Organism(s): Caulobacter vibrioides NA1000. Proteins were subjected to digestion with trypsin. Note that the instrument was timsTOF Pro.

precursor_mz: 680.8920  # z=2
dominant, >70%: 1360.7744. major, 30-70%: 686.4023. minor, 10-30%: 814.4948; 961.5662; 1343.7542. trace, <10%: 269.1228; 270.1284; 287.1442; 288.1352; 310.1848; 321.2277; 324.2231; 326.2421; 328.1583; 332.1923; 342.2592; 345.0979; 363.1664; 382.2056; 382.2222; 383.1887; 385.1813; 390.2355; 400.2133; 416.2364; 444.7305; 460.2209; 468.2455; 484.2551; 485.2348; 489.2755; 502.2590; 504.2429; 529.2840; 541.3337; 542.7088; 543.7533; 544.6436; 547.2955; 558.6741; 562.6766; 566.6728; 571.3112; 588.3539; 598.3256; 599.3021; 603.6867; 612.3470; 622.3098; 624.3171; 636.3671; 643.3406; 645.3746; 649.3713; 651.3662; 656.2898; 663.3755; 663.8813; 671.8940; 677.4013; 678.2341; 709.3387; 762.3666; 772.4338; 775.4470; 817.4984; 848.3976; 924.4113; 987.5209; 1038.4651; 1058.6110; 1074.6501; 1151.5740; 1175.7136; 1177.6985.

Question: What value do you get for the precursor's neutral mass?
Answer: 1359.769 Da; that is (m/z − 1.00728) times 2.

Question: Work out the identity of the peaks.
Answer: y6 = 686.40, y7 +K = 814.49, y8 +F = 961.57, y9 +L = 1074.65, y10 +T = 1175.71, y10++ = 588.35, y11++ +N = 645.37, b4 = 400.21, b5 +F = 547.30, b7 +KP = 772.43, y11-H2O++ = 636.37, b3-H2O = 269.12, b4-H2O = 382.21, b4-NH3 = 383.19, b5-H2O = 529.28, p-H2O++ = 671.89, p = 1360.77

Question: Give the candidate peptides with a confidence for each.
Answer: ANTLFKPIIMGR, high

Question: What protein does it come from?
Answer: Dihydrofolate reductase (CCNA_02210, A0A0H3C9U0), residues 37 to 48.

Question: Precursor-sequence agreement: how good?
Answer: Calc. m/z 680.8921, error -0.2 ppm.

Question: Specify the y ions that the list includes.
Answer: y6, y7, y8, y9, y10 and y11.

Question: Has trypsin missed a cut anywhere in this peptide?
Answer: Count: 0.